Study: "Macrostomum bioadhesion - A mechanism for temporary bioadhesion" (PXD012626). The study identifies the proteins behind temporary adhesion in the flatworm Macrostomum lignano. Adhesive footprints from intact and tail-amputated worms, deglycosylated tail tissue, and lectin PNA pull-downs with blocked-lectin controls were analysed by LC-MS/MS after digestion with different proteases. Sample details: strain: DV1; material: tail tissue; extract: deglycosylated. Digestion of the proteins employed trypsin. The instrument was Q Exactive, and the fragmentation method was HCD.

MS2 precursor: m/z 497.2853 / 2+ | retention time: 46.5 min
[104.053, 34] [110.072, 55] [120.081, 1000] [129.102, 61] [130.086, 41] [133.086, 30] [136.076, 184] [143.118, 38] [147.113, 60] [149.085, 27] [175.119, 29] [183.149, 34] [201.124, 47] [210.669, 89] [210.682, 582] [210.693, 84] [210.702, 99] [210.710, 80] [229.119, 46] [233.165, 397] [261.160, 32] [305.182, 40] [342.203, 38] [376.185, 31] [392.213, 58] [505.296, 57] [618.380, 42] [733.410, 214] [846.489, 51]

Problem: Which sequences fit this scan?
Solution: FLDILSSAK
Confidence: firm, 99%
Other contenders: n/a

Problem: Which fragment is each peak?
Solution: 120.081 (F immonium), 129.102 (y_1-H2O), 130.086 (y_1-NH3), 147.113 (y_1), 201.124 (y_2-NH3), 229.119 (internal LD), 233.165 (a_2), 261.160 (b_2), 305.182 (y_3), 342.203 (internal LDI), 376.185 (b_3), 392.213 (y_4), 505.296 (y_5), 618.380 (y_6), 733.410 (y_7), 846.489 (y_8)